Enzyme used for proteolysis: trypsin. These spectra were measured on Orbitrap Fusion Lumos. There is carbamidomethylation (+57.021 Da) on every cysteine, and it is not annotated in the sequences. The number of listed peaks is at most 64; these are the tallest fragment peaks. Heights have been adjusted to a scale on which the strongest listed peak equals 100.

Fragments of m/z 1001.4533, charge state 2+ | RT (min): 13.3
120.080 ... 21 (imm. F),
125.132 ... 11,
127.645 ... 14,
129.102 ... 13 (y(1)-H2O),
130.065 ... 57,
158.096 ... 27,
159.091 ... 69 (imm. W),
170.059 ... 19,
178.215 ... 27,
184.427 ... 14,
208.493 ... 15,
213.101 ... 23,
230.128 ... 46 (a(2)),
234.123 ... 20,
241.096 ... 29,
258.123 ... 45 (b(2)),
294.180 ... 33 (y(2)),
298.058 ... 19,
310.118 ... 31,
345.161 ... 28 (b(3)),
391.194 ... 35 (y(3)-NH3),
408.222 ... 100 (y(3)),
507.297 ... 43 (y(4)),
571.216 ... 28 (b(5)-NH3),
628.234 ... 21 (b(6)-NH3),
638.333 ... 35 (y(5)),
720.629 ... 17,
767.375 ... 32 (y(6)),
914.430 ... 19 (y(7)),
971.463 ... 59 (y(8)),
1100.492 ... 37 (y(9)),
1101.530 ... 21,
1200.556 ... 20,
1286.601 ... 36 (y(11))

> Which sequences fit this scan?
WASENGASVEGFEMVNFK
P(correct): 99%

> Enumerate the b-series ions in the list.
b2 and b3.

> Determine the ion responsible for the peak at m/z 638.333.
m/z 638.333: y(5), the last 5 residues (MVNFK), charge 1+.